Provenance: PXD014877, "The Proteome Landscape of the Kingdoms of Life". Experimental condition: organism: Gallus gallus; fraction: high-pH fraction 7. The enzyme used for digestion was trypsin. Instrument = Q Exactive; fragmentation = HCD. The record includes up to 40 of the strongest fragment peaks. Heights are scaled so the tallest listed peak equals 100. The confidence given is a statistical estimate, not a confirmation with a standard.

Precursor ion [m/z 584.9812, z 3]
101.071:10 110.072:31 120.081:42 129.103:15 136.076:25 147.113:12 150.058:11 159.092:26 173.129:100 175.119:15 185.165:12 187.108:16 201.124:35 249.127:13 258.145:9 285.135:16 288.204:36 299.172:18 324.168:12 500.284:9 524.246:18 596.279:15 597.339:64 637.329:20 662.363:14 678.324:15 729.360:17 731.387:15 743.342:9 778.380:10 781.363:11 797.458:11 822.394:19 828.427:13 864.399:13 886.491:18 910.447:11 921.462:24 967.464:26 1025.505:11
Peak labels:
175.119 y1
288.204 y2
500.284 y4
597.339 y5
299.172 y5++
797.458 y7
729.360 b6
828.427 b7
1025.505 b9-H2O
101.071 imm(Q)
110.072 imm(H)
136.076 imm(Y)
Top candidate: IYHSDIVQSLPPDLR
Est. probability: 99%
Next best: nothing close
Formula: C79H125N21O24 | Theoretical neutral mass: 1751.9206 Da | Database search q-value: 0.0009 | Neutral mass: 1751.922 Da | Peptide ends: one end was not made by the enzyme | Stretches of unproven order: I1-I6, S9-L10, P12-D13